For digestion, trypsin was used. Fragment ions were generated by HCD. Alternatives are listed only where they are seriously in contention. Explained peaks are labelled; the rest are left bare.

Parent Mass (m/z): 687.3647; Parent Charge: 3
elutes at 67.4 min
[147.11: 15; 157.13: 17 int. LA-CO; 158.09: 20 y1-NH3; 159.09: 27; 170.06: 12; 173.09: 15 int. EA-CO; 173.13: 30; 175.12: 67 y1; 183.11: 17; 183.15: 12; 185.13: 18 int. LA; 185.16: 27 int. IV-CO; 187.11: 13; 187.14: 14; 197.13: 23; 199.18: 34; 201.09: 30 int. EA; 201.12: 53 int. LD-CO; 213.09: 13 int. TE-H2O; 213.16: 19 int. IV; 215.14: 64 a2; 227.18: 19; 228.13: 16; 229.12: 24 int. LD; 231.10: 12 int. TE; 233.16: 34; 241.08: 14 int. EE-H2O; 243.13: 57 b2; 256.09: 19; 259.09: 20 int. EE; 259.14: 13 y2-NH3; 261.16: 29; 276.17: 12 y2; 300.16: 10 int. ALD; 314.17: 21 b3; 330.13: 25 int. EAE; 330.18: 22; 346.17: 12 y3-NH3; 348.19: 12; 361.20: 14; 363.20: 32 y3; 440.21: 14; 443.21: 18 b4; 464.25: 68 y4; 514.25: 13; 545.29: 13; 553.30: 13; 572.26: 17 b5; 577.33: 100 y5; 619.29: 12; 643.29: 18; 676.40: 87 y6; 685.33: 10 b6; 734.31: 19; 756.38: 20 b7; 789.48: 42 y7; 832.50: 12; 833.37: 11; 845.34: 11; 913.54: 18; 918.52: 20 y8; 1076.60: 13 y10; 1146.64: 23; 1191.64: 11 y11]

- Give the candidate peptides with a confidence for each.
  IEAEELALDGTEIVITSTR [99%]

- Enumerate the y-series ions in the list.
  y1, y2, y3, y4, y5, y6, y7, y8, y10 and y11.

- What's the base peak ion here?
  m/z 577.33 is labelled y5, which refers to the last 5 residues (ITSTR), charge 1+.

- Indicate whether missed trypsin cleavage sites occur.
  No missed sites.